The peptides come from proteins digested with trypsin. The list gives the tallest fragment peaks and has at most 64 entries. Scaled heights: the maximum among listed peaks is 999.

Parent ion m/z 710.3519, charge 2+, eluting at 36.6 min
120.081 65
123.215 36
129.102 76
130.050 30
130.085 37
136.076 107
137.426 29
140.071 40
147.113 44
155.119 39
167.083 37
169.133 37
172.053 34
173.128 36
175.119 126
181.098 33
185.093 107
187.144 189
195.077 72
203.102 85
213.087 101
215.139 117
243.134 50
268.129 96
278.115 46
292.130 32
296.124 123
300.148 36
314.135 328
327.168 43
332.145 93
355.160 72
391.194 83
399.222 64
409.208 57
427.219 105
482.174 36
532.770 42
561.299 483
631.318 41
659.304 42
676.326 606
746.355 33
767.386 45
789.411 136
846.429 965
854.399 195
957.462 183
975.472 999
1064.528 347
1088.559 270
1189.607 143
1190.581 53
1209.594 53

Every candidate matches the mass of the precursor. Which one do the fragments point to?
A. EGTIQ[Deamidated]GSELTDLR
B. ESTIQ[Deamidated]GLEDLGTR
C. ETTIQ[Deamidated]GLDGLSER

C, peptide ETTIQ[Deamidated]GLDGLSER.

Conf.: very high, 99%
Annotation:
175.119	y1
187.144	int TI-CO
203.102	a2
213.087	b2-H2O
215.139	int TI
243.134	int IQ[Deamidated]
314.135	b3-H2O
332.145	b3
391.194	y3
399.222	int LDGL
427.219	b4-H2O
561.299	y5
659.304	y6-NH3
676.326	y6
789.411	y7
846.429	y8
957.462	y9-H2O
975.472	y9
1088.559	y10
1189.607	y11